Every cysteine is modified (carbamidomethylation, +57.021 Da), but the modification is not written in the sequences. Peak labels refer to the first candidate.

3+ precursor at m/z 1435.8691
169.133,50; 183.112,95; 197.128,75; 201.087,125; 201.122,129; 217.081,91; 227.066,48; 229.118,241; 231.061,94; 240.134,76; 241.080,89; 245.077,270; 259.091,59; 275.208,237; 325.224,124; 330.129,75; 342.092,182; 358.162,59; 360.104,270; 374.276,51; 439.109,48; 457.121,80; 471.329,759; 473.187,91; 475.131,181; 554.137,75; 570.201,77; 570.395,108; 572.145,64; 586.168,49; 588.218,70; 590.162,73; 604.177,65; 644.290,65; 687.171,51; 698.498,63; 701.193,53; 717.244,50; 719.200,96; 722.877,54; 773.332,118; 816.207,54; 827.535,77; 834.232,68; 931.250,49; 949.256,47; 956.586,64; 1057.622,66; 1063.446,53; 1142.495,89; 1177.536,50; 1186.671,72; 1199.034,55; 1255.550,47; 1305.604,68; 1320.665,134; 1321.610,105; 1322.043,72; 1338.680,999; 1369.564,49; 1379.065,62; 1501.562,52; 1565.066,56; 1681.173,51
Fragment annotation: 275.208 y2+; 374.276 y3+; 471.329 y4+; 570.395 y5+; 698.498 y6+; 827.535 y7+; 956.586 y8+; 1057.622 y9+; 1186.671 y10+; 722.877 y12++; 229.118 b2+; 358.162 b3+; 473.187 b4+; 588.218 b5+; 717.244 b6+; 1369.564 y23-H2O++; 570.201 b5-H2O+; 201.122 a2+; 325.224 int. KVP; 342.092 int. DED-H2O; 360.104 int. DED; 475.131 int. DEDD
Putative peptide: LDEDDEDDDEDDEDDEDDDDDDFDEEETEEKVPVKK (0.90)
Modifications: none
Monoisotopic mass: 4304.5692 Da
Precursor mass error: +3.8 ppm
Cleavages seen: 15 of 35
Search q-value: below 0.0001
Source protein: Nucleophosmin (Npm1, Q61937)
Position in protein: 158-193
Species: Mus musculus

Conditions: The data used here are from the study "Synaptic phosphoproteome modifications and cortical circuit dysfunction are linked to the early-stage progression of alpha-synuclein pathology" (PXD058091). The sample comes from Mus musculus. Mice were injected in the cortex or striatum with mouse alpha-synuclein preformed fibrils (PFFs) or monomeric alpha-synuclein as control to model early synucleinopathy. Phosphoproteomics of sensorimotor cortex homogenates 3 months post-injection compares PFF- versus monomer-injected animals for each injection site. Recorded for this sample: strain: C57; material: sensorimotor cortex homogenate; treatment: alpha-synuclein preformed fibrils; time: 3 months post-injection; extract: phosphopeptide enrichment (PolyMAC). Cleavage enzyme: trypsin. Tandem mass spectra were obtained on Orbitrap Fusion Lumos by means of HCD fragmentation.